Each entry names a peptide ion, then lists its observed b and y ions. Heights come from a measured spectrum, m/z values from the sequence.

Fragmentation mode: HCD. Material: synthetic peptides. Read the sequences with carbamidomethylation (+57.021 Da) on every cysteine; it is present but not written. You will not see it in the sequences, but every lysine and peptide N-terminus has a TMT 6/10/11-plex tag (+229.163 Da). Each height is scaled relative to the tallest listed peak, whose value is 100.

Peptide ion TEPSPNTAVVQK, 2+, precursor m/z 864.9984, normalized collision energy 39
331.218 48 b(1)
376.276 49 y(1)
460.260 100 b(2)
504.334 54 y(2)
543.329 2 y(8)^2+
557.313 8 b(3)
603.403 51 y(3)
635.372 1 y(10)^2+
644.345 31 b(4)
702.471 22 y(4)
773.508 14 y(5)
855.441 8 b(6)
874.556 8 y(6)
956.489 7 b(7)
988.599 3 y(7)
1027.526 19 b(8)
1085.652 21 y(8)
1126.594 17 b(9)
1172.684 4 y(9)
1225.663 8 b(10)
1269.736 20 y(10)
1353.721 3 b(11)
1398.779 2 y(11)

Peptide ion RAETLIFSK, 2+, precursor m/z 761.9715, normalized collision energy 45
344.203 3 b(4)^2+
376.276 100 y(1)
386.271 36 b(1)
457.308 7 b(2)
463.308 53 y(2)
586.351 21 b(3)
610.376 28 y(3)
687.399 9 b(4)
723.460 12 y(4)
800.483 14 b(5)
836.544 5 y(5)
913.567 8 b(6)
1060.635 5 b(7)
1137.672 5 y(8)
1147.667 8 b(8)

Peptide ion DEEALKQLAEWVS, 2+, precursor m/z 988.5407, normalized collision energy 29
345.197 7 b(1)
391.198 1 y(3)
474.240 4 b(2)
572.834 4 b(6)^2+
603.282 5 b(3)
636.864 11 b(7)^2+
674.319 4 b(4)
693.406 19 b(8)^2+
728.924 33 b(9)^2+
787.404 4 b(5)
793.445 100 b(10)^2+
886.485 80 b(11)^2+
936.019 87 b(12)^2+
1144.661 4 b(6)
1189.678 2 y(8)
1302.762 2 y(9)
1373.799 2 y(10)
1385.804 3 b(8)
1456.841 2 b(9)
1585.884 3 b(10)
1631.884 2 y(12)